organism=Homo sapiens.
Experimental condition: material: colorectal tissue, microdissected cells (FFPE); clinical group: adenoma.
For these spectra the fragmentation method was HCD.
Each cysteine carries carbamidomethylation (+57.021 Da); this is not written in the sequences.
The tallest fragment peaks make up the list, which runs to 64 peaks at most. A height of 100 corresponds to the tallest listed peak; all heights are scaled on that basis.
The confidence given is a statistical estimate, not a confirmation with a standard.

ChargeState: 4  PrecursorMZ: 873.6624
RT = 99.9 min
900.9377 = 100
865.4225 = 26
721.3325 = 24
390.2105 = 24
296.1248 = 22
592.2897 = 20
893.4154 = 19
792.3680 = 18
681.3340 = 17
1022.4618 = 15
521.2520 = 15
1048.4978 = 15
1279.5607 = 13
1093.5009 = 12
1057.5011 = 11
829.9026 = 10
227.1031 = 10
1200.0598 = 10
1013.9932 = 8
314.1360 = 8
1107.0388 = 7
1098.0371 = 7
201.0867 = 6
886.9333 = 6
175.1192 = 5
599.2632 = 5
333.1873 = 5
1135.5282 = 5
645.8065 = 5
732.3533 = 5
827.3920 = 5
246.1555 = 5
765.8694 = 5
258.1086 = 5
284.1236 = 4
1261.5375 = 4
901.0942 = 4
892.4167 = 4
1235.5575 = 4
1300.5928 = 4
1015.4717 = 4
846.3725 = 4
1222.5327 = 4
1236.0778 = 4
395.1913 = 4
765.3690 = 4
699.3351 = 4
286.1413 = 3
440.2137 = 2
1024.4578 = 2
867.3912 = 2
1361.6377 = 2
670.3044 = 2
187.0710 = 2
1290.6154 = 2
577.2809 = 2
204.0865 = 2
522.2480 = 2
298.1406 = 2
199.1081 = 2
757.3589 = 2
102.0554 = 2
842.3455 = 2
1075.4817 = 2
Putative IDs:
1) VRGQEEQPTHQAPAEAAPESVGEAETAEAMGSAR - 0.99
Elemental formula: C142H227N45O56S; Theoretical neutral mass: 3490.6019 Da; Matched intensity: 90%; Backbone bonds with an ion: 23 of 33; Protein match: Apolipoprotein B receptor (APOBR, Q0VD83); Protein positions: 943-976; Protein's organism: Homo sapiens
Peak annotations:
175.1192  y1
246.1555  y2
333.1873  y3
390.2105  y4
521.2520  y5
592.2897  y6
721.3325  y7
792.3680  y8
893.4154  y9
1022.4618  y10
1093.5009  y11
1222.5327  y12
1279.5607  y13
846.3725  y17++
699.3351  b6
827.3920  b7
1290.6154  b11
645.8065  b11++
1361.6377  b12
681.3340  b12++
765.3690  b14++
829.9026  b15++
865.4225  b16++
577.2809  b16+++
900.9377  b17++
1013.9932  b19++
1057.5011  b20++
1107.0388  b21++
1135.5282  b22++
757.3589  b22+++
1200.0598  b23++
1075.4817  y11-H2O
1261.5375  y13-H2O
892.4167  b17-NH3++
1048.4978  b20-H2O++
1098.0371  b21-H2O++
187.0710  int(GE)
199.1081  int(PT)
201.0867  int(AE)
227.1031  int(PE)
258.1086  int(QE)
286.1413  int(VGE)
296.1248  int(PES-H2O)
298.1406  int(PAE)
314.1360  int(PES)
440.2137  int(PAEAA)
102.0554  imm(E)
765.8694  b14++ M+1